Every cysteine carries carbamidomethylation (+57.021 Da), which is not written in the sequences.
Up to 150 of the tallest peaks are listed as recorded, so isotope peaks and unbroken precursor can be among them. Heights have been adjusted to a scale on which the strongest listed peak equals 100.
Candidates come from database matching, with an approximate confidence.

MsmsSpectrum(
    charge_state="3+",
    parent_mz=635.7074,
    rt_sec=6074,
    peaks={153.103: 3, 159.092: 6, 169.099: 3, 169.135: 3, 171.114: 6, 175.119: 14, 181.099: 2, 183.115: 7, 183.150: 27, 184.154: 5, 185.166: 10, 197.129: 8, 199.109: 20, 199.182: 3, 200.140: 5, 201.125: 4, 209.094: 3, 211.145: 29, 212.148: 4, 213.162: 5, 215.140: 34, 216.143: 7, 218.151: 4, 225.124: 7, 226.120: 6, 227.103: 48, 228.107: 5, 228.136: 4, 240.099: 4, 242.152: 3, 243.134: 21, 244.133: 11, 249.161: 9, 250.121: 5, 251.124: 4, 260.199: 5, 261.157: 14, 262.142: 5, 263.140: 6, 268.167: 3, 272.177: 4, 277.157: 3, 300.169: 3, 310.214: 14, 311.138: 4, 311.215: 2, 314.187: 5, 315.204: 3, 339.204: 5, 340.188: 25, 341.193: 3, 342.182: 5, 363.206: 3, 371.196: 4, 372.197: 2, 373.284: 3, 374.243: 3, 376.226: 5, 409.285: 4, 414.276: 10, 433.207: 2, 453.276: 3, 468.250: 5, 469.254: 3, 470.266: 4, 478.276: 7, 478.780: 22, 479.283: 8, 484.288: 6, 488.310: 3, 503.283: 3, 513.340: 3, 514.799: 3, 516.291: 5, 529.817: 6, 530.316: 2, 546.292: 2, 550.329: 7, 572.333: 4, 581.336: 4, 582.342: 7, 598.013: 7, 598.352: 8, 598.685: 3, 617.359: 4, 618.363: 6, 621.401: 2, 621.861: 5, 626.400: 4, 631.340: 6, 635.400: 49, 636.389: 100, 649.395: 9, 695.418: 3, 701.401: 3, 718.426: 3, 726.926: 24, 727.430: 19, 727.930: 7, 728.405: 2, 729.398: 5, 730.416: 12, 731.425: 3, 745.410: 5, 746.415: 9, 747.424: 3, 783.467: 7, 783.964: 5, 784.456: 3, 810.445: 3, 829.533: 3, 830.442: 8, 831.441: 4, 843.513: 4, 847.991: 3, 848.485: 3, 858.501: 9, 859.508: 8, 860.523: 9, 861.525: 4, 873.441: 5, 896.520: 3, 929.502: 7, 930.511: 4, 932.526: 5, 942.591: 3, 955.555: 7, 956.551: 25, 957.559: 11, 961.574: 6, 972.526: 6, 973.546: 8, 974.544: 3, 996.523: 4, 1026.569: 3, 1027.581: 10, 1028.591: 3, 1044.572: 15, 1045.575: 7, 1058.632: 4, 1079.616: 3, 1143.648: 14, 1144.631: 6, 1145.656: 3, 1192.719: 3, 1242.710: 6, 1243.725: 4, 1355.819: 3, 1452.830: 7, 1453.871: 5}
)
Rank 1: IPELPLVVADKVQEINK - almost certain
Modified residues: none
Monoisotopic mass: 1904.0983 Da
Precursor error: +1.1 ppm
Explained intensity: 32%
Cleavages seen: 15 of 16
Measured neutral mass: 1904.100 Da
Order not fixed by the main ion series: N16-K17
Peaks accounted for: 211.145 = b(2), 183.150 = a(2), 340.188 = b(3), 726.926 = y(13)++, 727.430 = y(13)++ M+1, 1044.572 = y(9), 310.214 = PLV internal, 1143.648 = y(10), 261.157 = y(2), 730.416 = y(6), 244.133 = y(2)-NH3, 649.395 = PELPLV internal, 858.501 = y(7), 973.546 = y(8), 598.352 = y(16)+++ M+1, 859.508 = y(7) M+1, 727.930 = y(13)++ M+2, 598.013 = y(16)+++, 783.467 = y(14)++, 1045.575 = y(9) M+1, 1452.830 = y(13), 550.329 = b(5), 631.340 = y(5), 1242.710 = y(11), 783.964 = y(14)++ M+1, 184.154 = a(2) M+1, 621.861 = y(11)++, 212.148 = b(2) M+1, 409.285 = PLVV internal, 572.333 = y(10)++, 470.266 = VQEI internal, 371.196 = QEI internal, 731.425 = y(6) M+1, 341.193 = b(3) M+1, 598.685 = y(16)+++ M+2, 848.485 = y(15)++ M+1, 896.520 = y(16)++, 847.991 = y(15)++, 718.426 = y(13)-NH3++, 974.544 = y(8) M+1, 1026.569 = y(9)-H2O, 1355.819 = y(12), 374.243 = y(3), 503.283 = y(4), 453.276 = b(4), 311.215 = PLV internal M+1

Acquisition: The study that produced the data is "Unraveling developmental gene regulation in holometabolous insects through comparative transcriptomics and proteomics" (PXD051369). The origin of the sample is Bombyx mori. The protease here was trypsin. Peptides were fragmented with HCD and the spectra were recorded on Orbitrap Exploris 480.